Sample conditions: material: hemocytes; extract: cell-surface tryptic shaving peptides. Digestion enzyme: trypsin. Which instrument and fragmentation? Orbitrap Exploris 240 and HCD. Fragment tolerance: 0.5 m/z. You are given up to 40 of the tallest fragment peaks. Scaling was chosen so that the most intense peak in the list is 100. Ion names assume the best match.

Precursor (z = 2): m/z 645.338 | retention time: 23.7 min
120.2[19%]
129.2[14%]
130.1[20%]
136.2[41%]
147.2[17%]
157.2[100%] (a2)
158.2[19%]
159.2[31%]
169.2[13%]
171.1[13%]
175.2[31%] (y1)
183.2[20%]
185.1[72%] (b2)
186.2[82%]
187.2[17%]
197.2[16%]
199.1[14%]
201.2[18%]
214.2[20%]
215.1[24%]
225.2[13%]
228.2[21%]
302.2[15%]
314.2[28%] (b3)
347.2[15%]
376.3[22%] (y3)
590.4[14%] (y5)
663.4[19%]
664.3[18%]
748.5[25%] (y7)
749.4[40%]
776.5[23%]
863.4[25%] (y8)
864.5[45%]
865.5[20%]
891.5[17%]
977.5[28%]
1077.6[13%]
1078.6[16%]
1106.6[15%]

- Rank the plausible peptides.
    ALELDGTTISNR | 99%

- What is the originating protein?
  RNA-binding protein 34 (411091, A0A7M7GAT6), residues 518 to 529.

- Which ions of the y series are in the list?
  y1, y3, y5, y7 and y8.

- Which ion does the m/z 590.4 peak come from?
  The ion observed at m/z 590.4 is y5. It represents the last 5 residues (TISNR), charge 1+.